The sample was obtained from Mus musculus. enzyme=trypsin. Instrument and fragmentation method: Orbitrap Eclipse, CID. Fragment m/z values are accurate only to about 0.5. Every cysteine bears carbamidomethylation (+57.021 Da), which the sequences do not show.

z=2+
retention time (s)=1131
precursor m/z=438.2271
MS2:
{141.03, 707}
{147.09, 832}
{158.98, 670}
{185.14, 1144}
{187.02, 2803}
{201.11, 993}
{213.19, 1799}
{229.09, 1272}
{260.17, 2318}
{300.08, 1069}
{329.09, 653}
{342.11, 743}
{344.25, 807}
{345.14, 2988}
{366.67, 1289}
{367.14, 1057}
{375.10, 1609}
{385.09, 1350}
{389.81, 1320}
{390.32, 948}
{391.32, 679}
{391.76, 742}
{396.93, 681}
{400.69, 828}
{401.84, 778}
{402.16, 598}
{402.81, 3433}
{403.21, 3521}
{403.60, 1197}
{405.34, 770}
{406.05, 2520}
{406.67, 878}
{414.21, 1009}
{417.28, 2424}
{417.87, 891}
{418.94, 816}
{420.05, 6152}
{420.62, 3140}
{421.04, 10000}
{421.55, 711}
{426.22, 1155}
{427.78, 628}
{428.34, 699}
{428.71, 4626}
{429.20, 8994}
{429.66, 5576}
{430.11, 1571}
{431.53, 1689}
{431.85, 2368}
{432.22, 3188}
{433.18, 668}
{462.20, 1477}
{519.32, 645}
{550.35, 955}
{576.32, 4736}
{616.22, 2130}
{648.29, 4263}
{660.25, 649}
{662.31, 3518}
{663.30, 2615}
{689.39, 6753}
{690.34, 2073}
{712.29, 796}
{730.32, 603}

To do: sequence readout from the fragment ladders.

Neutral mass 874.440 Da (precursor m/z 438.2271, 2+).

Reading the y ions from the C-terminus, with water plus a proton (19.018) as the start:
y1 147.09: +128.07 = K/Q
y2 260.17: +113.08 = L/I
y3 375.10: +114.93 = D
y4 462.20: +87.10 = S
y5 576.32: +114.12 = N
y6 689.39: +113.07 = L/I
End of the y ladder to MH+: 186.06 = a gap consistent with W, or A + D, or E + G, or S + V

b ladder, read from the N-terminal end, beginning with a proton (1.007):
b? 187.02: +186.01 = a gap consistent with W, or A + D, or E + G, or S + V
b? 300.08: +113.06 = L/I
b? 414.21: +114.13 = N
b? 616.22: +202.01 = a gap consistent with A + M, or D + S, or T + T
Final b -> MH+ less water: 241.22 = a gap consistent with K/Q + L/I

The steps fix {186.01}LNSDL(K/Q), where a mass stands for residues that they leave open. L = Leu or Ile.

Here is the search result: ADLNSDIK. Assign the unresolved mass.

- AD: calculated 186.064, observed 186.01
Total: 874.440 Da calculated, 874.440 Da from the precursor.

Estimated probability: 99%
Ion assignments:
- y1, 147.09
- a2, 158.98
- b2, 187.02
- y2, 260.17
- b3, 300.08
- y6²⁺, 345.14
- y3, 375.10
- y7²⁺, 403.21
- b4, 414.21
- parent-H2O²⁺, 429.20
- y4, 462.20
- y5, 576.32
- b6, 616.22
- y6, 689.39
- y6 M+1, 690.34
- b7-NH3, 712.29